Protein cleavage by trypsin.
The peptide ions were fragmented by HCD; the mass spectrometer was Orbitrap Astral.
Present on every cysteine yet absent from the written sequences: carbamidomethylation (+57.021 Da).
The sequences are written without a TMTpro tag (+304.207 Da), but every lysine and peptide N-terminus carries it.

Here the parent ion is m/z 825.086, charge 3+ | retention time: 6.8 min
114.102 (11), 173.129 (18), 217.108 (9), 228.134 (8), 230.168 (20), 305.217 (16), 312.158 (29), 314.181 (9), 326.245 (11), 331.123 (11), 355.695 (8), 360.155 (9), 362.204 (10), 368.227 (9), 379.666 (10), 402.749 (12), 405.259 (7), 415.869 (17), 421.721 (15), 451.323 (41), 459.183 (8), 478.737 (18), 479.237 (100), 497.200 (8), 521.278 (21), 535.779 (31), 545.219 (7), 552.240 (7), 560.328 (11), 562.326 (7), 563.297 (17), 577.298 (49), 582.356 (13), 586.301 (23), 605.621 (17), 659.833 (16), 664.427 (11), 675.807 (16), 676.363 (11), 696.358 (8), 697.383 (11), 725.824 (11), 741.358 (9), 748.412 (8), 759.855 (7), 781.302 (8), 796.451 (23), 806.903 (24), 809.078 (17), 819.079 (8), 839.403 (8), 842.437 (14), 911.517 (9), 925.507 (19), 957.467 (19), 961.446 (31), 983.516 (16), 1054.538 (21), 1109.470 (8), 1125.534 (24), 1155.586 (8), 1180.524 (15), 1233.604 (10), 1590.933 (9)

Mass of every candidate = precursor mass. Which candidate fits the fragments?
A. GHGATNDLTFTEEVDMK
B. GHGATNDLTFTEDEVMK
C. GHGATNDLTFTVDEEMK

A - GHGATNDLTFTEEVDMK.

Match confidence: 0.99
Annotated peaks:
y1: 451.323
y2: 582.356
y3: 697.383
y4: 796.451
y5: 925.507
y6: 1054.538
y7: 1155.586
b4++: 314.181
b6: 842.437
b6++: 421.721
b7: 957.467
b7++: 479.237
b8++: 535.779
b9++: 586.301
b10++: 659.833
b13++: 839.403
b5-H2O++: 355.695
b9-H2O++: 577.298
p-H2O+++: 819.079
internal TND: 331.123
internal LTF: 362.204